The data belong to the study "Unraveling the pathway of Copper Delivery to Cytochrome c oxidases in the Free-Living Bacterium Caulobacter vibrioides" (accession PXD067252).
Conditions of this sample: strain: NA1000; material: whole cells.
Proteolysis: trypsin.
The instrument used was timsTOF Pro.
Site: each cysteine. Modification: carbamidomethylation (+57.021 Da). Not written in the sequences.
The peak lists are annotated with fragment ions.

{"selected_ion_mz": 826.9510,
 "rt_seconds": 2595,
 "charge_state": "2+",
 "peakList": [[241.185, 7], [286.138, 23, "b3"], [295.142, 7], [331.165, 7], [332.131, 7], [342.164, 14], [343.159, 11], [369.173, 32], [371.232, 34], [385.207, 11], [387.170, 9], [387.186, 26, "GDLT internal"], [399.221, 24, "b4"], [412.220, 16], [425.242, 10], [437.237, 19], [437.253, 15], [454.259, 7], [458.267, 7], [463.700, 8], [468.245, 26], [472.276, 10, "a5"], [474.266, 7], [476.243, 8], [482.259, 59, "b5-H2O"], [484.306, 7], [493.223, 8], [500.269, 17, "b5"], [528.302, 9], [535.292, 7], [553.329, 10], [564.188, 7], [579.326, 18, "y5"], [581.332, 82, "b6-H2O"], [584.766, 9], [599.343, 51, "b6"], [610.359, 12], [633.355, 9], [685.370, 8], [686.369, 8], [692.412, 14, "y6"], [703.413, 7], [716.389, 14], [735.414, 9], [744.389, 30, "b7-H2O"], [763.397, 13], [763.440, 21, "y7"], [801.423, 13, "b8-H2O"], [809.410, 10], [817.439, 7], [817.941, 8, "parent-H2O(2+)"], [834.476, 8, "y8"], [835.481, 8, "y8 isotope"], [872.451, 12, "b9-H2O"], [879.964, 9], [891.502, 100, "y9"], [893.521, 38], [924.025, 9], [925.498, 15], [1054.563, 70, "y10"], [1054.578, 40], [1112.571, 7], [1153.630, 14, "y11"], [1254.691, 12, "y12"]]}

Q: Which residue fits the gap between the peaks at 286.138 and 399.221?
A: For a gap of 113.083, the match is leucine or isoleucine (L/I), with residue mass 113.084.

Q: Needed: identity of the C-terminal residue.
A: Arginine, symbol R.

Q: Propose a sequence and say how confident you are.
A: LGDLTVYGAALYVAAR, probability 99%

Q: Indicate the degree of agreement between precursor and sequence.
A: The m/z should be 826.9540 in theory, so the error is -3.6 ppm.

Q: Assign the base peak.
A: The signal at m/z 891.502 is annotated y9: the last 9 residues (GAALYVAAR), charge 1+.

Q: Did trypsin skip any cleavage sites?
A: There are none.